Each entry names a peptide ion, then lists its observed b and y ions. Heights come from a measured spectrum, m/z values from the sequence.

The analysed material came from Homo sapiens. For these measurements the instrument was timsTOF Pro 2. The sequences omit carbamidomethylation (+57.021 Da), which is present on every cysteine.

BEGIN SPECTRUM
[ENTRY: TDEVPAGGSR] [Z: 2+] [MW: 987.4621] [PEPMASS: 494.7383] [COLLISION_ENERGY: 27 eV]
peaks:
217.0819	9 "b2"
346.1245	46 "b3"
376.1939	2 "y4"
445.1929	26 "b4"
447.2310	8 "y5"
542.2457	12 "b5"
544.2838	100 "y6"
643.3522	12 "y7"
772.3948	6 "y8"
887.4218	8 "y9"
END SPECTRUM

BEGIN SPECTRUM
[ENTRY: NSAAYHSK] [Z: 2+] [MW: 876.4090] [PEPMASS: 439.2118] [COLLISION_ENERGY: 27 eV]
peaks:
202.0822	52 "b2"
234.1448	48 "y2"
273.1194	44 "b3"
344.1565	12 "b4"
371.2037	100 "y3"
534.2671	24 "y4"
605.3042	66 "y5"
644.2787	13 "b6"
676.3413	51 "y6"
731.3107	21 "b7"
763.3734	49 "y7"
END SPECTRUM

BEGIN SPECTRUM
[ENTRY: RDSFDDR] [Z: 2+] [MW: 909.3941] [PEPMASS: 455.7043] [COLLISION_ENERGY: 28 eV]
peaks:
272.1353	18 "b2"
290.1459	100 "y2"
359.1674	9 "b3"
405.1729	14 "y3"
506.2358	20 "b4"
552.2413	19 "y4"
621.2627	99 "b5"
639.2733	42 "y5"
736.2897	36 "b6"
754.3002	61 "y6"
END SPECTRUM

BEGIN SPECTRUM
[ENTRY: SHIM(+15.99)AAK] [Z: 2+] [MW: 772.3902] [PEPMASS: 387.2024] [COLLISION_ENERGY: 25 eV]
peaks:
225.0982	65 "b2"
289.1870	46 "y3"
338.1823	100 "b3"
436.2224	51 "y4"
485.2177	60 "b4"
549.3065	67 "y5"
556.2548	11 "b5"
627.2919	12 "b6"
END SPECTRUM

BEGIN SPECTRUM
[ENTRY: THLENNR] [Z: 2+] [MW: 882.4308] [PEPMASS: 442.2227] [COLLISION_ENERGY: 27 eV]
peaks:
239.1139	15 "b2"
352.1979	16 "b3"
403.2048	35 "y3"
481.2405	8 "b4"
532.2474	70 "y4"
595.2834	13 "b5"
645.3315	100 "y5"
782.3904	16 "y6"
END SPECTRUM